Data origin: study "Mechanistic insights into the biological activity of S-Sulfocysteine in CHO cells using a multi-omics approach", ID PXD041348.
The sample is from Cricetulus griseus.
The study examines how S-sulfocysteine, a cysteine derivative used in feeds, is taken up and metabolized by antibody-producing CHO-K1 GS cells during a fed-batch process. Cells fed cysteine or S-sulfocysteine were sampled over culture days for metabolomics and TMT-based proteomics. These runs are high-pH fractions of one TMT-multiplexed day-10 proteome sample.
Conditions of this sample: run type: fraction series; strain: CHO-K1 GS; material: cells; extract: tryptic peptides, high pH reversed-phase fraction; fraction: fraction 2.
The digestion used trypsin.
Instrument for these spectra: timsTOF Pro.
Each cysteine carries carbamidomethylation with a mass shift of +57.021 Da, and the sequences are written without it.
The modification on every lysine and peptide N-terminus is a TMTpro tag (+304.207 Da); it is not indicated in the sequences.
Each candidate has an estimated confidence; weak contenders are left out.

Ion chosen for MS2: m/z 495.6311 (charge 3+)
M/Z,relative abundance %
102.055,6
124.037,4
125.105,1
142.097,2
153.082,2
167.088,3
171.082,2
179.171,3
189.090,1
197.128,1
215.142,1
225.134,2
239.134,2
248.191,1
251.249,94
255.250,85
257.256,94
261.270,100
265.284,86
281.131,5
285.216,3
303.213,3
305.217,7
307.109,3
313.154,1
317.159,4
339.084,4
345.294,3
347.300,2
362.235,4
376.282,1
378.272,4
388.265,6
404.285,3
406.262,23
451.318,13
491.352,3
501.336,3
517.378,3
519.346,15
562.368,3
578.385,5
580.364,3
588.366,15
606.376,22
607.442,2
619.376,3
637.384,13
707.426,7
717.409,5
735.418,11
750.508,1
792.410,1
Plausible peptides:
  TISELGEK (confidence 99%)
Modifications: only the fixed ones
Elemental formula: C53[13C]14H115N11[15N]4O21
Calculated monoisotopic mass: 1483.8743 Da
Explained intensity: 23%
Cleavages seen: 7 of 7
Ions assigned: 451.318 -> y1 | 580.364 -> y2 | 637.384 -> y3 | 406.262 -> b1 | 519.346 -> b2 | 606.376 -> b3 | 735.418 -> b4 | 619.376 -> y3-H2O | 501.336 -> b2-H2O | 588.366 -> b3-H2O | 717.409 -> b4-H2O | 378.272 -> a1 | 491.352 -> a2 | 578.385 -> a3 | 707.426 -> a4 | 102.055 -> imm. E | 305.217 -> intact tag